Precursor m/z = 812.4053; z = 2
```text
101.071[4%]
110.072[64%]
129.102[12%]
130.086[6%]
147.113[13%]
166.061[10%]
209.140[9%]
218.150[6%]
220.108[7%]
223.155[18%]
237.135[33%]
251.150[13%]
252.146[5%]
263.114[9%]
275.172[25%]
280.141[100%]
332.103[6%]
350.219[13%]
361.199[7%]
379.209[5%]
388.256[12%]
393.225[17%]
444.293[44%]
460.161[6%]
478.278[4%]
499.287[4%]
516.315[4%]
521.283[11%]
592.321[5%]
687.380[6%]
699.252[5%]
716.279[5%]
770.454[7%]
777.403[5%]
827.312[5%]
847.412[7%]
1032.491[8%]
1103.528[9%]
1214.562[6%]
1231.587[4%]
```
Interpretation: (+43.01)-VHLQAGQC(+57.02)GNQIGAK
Posterior probability: 50%
Alternatives: (+43.01)-VHIQAGQC(+57.02)GNQIGAK, probability 50%
Neutral mass: 1622.796 Da
Ions assigned under the best match:
101.071,imm Q
110.072,imm H
129.102,y1-H2O
130.086,y1-NH3
147.113,y1
218.150,y2
223.155,int(HL-CO)
251.150,int(HL)
252.146,a2
275.172,y3
280.141,b2
332.103,int(C(+57.02)GN)
379.209,int(HLQ)
388.256,y4
393.225,b3
460.161,int(QC(+57.02)GN)
499.287,y5-NH3
516.315,y5
521.283,b4
592.321,b5
687.380,y7
777.403,b7
847.412,y8
1032.491,y10
1103.528,y11
1214.562,y12-NH3
1231.587,y12

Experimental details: Organism(s): Homo sapiens. Sample conditions: clinical group: histologically normal; time: adult; material: monocytes; extract: basic reversed-phase peptide fractionation; method: basic reversed-phase fractionation, LTQ Orbitrap Velos; fraction: 16. Fragmentation mode: HCD.